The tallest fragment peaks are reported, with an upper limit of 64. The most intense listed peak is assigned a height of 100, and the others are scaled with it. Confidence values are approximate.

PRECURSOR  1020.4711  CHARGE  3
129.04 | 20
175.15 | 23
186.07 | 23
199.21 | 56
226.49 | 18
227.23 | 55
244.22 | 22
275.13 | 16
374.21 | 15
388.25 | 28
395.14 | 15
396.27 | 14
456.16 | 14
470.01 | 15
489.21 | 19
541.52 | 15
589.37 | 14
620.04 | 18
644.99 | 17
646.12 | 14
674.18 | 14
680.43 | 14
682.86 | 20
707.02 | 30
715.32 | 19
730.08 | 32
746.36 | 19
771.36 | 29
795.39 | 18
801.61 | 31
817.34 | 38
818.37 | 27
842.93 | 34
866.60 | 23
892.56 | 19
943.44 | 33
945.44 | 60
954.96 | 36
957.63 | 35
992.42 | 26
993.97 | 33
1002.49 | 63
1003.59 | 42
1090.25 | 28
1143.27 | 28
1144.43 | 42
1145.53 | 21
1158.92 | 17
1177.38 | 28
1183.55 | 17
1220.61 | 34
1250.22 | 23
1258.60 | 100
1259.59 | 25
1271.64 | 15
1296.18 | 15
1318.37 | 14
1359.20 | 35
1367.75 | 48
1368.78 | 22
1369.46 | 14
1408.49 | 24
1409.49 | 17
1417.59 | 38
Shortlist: {"LLVSMCQGNRDENQNVNAQQAEQDAQR": "99%"}
PTMs: none
Mass error: -1.0 ppm
Matched intensity: 40%
From protein: Annexin (anxa7.L, Q6DCF9)
Protein's organism: Xenopus laevis
Precursor neutral mass: 3058.391 Da
Peaks accounted for: 175.15 (y_1), 199.21 (a_2), 227.23 (b_2), 374.21 (y_3), 388.25 (b_7²⁺), 489.21 (y_4), 746.36 (y_6), 817.34 (y_7), 842.93 (b_15-H2O²⁺), 892.56 (b_16-H2O²⁺), 945.44 (y_8), 993.97 (b_18²⁺), 1143.27 (y_20²⁺), 1144.43 (y_10), 1145.53 (y_10+i), 1258.60 (y_11), 1259.59 (y_11+i), 1367.75 (y_24²⁺), 1417.59 (y_25²⁺)

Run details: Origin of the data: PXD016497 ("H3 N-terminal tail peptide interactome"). Organism: Xenopus laevis. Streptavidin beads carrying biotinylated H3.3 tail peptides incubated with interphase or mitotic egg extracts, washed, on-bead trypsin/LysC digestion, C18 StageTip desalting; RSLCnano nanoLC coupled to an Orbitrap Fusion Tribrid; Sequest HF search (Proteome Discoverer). Sample details: material: egg extract; extract: biotinylated H3.3 N-terminal tail peptide pull-down, streptavidin beads. Digestion of the proteins employed trypsin. These are HCD spectra. The fragment scans are low resolution (about ±0.5 m/z).